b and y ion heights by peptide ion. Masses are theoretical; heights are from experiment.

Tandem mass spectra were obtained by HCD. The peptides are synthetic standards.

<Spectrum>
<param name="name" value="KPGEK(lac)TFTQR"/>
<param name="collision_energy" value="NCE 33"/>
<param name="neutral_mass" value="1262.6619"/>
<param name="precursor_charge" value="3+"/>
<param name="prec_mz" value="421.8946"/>
<moz>175.119 202.616 226.155 276.150 283.176 303.178 306.671 357.195 404.225 412.219 551.294 568.291 612.335 652.341 713.383 860.451 1038.521</moz>
<RelativeIntensity>31 2 13 1 2 26 5 4 100 12 61 3 15 24 16 2 2</RelativeIntensity>
<assignment>"y1" "y3 2+" "b2" "y4 2+" "b3" "y2" "b5 2+" "b6 2+" "y3" "b4" "y4" "y9 2+" "b5" "y5" "b6" "b7" "y8"</assignment>
</Spectrum>

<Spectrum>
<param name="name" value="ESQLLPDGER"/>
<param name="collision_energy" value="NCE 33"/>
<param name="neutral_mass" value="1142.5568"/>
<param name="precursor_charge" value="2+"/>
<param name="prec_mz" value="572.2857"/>
<moz>175.119 217.082 287.135 304.162 345.140 361.183 400.219 458.225 464.248 476.210 573.263 686.347 799.431 927.489</moz>
<RelativeIntensity>20 2 9 1 14 31 1 6 1 3 100 35 23 4</RelativeIntensity>
<assignment>"y1" "b2" "y5 2+" "y2" "b3" "y3" "y7 2+" "b4" "y8 2+" "y4" "y5" "y6" "y7" "y8"</assignment>
</Spectrum>

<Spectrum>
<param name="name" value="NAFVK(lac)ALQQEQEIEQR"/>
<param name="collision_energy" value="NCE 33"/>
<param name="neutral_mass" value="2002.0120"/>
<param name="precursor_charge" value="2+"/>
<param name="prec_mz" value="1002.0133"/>
<moz>175.119 186.087 303.178 333.156 432.220 432.224 545.304 632.340 674.347 686.347 703.377 802.405 816.461 931.448 1059.506 1187.565 1300.649 1371.686 1571.802 1571.806 1670.871</moz>
<RelativeIntensity>35 27 41 100 38 38 22 7 11 6 6 24 3 27 36 42 58 77 48 48 15</RelativeIntensity>
<assignment>"y1" "b2" "y2" "b3" "y3" "b4" "y4" "b5" "y5" "y11 2+" "b6" "y6" "b7" "y7" "y8" "y9" "y10" "y11" "y12" "b13" "y13"</assignment>
</Spectrum>

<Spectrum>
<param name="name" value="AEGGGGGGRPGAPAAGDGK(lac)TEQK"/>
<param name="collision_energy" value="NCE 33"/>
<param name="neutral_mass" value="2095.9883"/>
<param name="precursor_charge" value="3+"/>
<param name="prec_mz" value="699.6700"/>
<moz>147.113 201.087 258.108 275.171 404.214 503.246 505.262 587.291 622.810 699.847 762.399 806.408 834.919 863.429 877.426 891.940 920.451 924.428 934.448 948.962 1005.485 1021.481 1076.522 1173.575 1244.612 1301.633 1392.625 1398.686</moz>
<RelativeIntensity>11 43 10 15 7 4 14 47 9 56 35 5 7 17 10 20 20 7 42 100 41 6 22 47 5 9 5 7</RelativeIntensity>
<assignment>"y1" "b2" "b3" "y2" "y3" "y9 2+" "y4" "y11 2+" "y12 2+" "y14 2+" "y6" "y16 2+" "y17 2+" "y18 2+" "y7" "y19 2+" "y20 2+" "b12" "y8" "y21 2+" "y9" "b13" "y10" "y11" "y12" "y13" "b18" "y14"</assignment>
</Spectrum>

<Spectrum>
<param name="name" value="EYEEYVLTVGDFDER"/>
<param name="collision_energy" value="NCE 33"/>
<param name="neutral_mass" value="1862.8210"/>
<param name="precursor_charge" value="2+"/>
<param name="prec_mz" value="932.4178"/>
<moz>175.119 293.113 304.162 419.188 419.190 422.156 551.198 566.257 681.284 714.262 738.305 813.330 837.374 938.421 1051.505 1150.574 1313.637 1442.680 1571.722</moz>
<RelativeIntensity>25 38 70 5 5 40 11 35 6 8 65 7 37 84 100 58 33 12 8</RelativeIntensity>
<assignment>"y1" "b2" "y2" "y3" "y7 2+" "b3" "b4" "y4" "y5" "b5" "y6" "b6" "y7" "y8" "y9" "y10" "y11" "y12" "y13"</assignment>
</Spectrum>

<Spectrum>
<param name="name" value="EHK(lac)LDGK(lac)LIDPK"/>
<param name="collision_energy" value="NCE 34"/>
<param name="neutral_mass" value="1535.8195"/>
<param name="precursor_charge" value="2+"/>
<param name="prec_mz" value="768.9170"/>
<moz>147.113 244.166 267.109 359.193 467.225 472.277 479.266 580.309 585.361 695.336 704.396 752.357 785.477 842.498 952.473 957.525 1065.557 1070.609 1178.642 1270.725 1293.668</moz>
<RelativeIntensity>14 100 29 9 28 3 2 4 4 4 3 3 1 8 11 12 8 15 4 10 13</RelativeIntensity>
<assignment>"y1" "y2" "b2" "y3" "b3" "y4" "y8 2+" "b4" "y5" "b5" "y11 2+" "b6" "y6" "y7" "b7" "y8" "b8" "y9" "b9" "y10" "b10"</assignment>
</Spectrum>

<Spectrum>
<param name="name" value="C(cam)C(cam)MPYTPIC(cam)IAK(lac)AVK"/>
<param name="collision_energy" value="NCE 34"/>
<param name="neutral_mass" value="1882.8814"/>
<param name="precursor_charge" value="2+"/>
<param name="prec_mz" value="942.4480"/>
<moz>147.113 246.181 317.218 517.334 588.372 701.456</moz>
<RelativeIntensity>100 21 40 60 44 20</RelativeIntensity>
<assignment>"y1" "y2" "y3" "y4" "y5" "y6"</assignment>
</Spectrum>